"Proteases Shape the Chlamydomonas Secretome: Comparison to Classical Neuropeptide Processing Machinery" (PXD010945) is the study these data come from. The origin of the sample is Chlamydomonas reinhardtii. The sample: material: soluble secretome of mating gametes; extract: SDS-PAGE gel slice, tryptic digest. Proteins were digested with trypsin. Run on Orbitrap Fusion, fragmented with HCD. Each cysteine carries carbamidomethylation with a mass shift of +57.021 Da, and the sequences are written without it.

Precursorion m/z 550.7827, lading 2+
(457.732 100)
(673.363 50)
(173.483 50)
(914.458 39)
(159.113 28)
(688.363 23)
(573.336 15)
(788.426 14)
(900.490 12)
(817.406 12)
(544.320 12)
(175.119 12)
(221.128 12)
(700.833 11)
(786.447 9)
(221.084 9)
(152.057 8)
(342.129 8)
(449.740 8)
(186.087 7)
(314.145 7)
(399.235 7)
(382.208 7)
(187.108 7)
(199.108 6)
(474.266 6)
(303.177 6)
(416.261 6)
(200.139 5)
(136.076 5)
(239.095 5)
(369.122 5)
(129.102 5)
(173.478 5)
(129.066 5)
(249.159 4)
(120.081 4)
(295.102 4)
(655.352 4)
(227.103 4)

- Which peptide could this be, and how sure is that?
  SVPEDVAVER [high]

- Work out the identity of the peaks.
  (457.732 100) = y8²⁺
(673.363 50) = none
(173.483 50) = none
(914.458 39) = y8
(159.113 28) = a2
(688.363 23) = y6
(573.336 15) = y5
(788.426 14) = none
(900.490 12) = none
(817.406 12) = y7
(544.320 12) = none
(175.119 12) = y1
(221.128 12) = none
(700.833 11) = none
(786.447 9) = none
(221.084 9) = none
(152.057 8) = none
(342.129 8) = int(PED)
(449.740 8) = none
(186.087 7) = none
(314.145 7) = none
(399.235 7) = none
(382.208 7) = none
(187.108 7) = b2
(199.108 6) = int(PE-CO)
(474.266 6) = y4
(303.177 6) = none
(416.261 6) = none
(200.139 5) = none
(136.076 5) = none
(239.095 5) = none
(369.122 5) = none
(129.102 5) = none
(173.478 5) = none
(129.066 5) = none
(249.159 4) = none
(120.081 4) = none
(295.102 4) = none
(655.352 4) = none
(227.103 4) = int(PE)

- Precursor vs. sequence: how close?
  The calculated m/z equals 550.7828; accordingly, the error equals -0.1 ppm.

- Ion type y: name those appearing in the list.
  y1, y4, y5, y6, y7 and y8.